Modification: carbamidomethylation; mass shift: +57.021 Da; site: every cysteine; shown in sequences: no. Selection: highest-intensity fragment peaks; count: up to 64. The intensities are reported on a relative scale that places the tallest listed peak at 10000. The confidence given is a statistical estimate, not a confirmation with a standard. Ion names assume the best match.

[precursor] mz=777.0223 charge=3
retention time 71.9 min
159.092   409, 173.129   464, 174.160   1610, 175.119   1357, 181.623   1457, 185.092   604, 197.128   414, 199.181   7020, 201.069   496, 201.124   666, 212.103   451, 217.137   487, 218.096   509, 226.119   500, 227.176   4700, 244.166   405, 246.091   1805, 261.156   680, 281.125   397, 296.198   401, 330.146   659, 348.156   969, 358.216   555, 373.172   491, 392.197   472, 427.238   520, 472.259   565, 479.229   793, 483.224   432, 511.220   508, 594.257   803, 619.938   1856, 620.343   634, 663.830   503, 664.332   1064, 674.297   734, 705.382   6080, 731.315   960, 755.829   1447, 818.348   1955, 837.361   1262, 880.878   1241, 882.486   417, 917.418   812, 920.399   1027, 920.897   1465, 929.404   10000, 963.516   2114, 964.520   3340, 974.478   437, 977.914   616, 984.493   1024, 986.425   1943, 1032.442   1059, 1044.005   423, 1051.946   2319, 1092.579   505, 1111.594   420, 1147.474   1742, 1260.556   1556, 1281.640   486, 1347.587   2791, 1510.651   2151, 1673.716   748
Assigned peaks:
* 261.156 = y2
* 392.197 = y3
* 479.229 = y4
* 594.257 = y5
* 731.315 = y6
* 818.348 = y7
* 917.418 = y8
* 1032.442 = y9
* 1147.474 = y10
* 1260.556 = y11
* 1347.587 = y12
* 674.297 = y12++
* 1510.651 = y13
* 755.829 = y13++
* 1673.716 = y14
* 837.361 = y14++
* 880.878 = y15++
* 929.404 = y16++
* 986.425 = y17++
* 1051.946 = y18++
* 227.176 = b2
* 358.216 = b3
* 472.259 = b4
* 920.399 = y16-H2O++
* 920.897 = y16-NH3++
* 977.914 = y17-NH3++
* 199.181 = a2
* 173.129 = int(SL-CO)
* 185.092 = int(PS)
* 201.124 = int(SL)
* 212.103 = int(NP)
* 218.096 = int(MN-CO)
* 246.091 = int(MN)
* 330.146 = int(PSY-H2O)
* 348.156 = int(PSY)
* 511.220 = int(PSYY)
Sequence: LIMNPSYYSLDDVSHDSMNK (confident, 99%)
Modified residues: none
Precursor mass error: +2.1 ppm
Stretches of unproven order: N19-K20

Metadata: Species of origin: Cricetulus griseus. Conditions of this sample: strain: CHO-K1GS (non-antibody producing); material: cell pellet; medium: CD FortiCHO with 4 mM L-glutamine; treatment: cycloheximide before harvest; dose: 100 µg/ml for 5 min; time: 96 h (exponential phase). Peptides were produced with trypsin as the protease. The fragmentation method was HCD, and the measurements were made on Orbitrap Eclipse.